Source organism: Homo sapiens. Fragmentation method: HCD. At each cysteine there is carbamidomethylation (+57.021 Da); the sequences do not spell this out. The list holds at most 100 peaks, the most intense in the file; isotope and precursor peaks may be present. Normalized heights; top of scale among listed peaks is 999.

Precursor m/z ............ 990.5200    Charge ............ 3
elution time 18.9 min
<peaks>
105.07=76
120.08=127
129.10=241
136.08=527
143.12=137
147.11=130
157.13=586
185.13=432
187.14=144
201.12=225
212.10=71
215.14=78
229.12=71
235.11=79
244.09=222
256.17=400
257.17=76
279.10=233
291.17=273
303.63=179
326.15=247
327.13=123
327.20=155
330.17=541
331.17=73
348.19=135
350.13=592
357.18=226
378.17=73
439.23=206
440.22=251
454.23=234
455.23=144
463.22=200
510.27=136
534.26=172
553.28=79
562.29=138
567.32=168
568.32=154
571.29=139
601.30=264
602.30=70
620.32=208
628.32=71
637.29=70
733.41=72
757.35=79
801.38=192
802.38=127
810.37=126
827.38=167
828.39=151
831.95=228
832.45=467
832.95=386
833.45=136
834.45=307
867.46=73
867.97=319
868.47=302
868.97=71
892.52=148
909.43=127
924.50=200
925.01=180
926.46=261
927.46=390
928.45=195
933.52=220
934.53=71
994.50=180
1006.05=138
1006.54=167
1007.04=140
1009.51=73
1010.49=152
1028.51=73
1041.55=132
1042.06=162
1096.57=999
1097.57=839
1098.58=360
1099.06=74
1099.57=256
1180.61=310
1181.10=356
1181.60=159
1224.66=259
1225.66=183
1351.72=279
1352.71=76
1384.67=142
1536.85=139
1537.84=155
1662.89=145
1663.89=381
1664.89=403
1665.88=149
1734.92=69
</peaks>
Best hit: (+42.01)-LDAGLVYDAYLAPNNLKPVVAEFYGSK - confident, 99%
PTMs: acetylation on the N-terminus; Formula: C139H209N31O41; Error: +5.4 ppm; Backbone bonds with an ion: 9 of 26; Protein: Serotransferrin (TF, P02787); Measured neutral mass: 2968.538 Da
Ions assigned:
ion	m/z
y1	147.11
y3	291.17
y4	454.23
y5	601.30
y7	801.38
y10	1096.57
y11	1224.66
y15	1662.89
y15 2+	831.95
y16 2+	867.46
y1-H2O	129.10
DAG internal	244.09
PNN internal	326.15
AYL internal	348.19
YDA internal	350.13
DAGL internal	357.18
VYD internal	378.17
PNNL internal	439.23
DAYL internal	463.22
PNNLK internal	567.32
imm(F)	120.08
imm(Y)	136.08
y4 isotope	455.23
y7 isotope	802.38
y10 isotope	1097.57
y10 2nd isotope	1098.58
y11 isotope	1225.66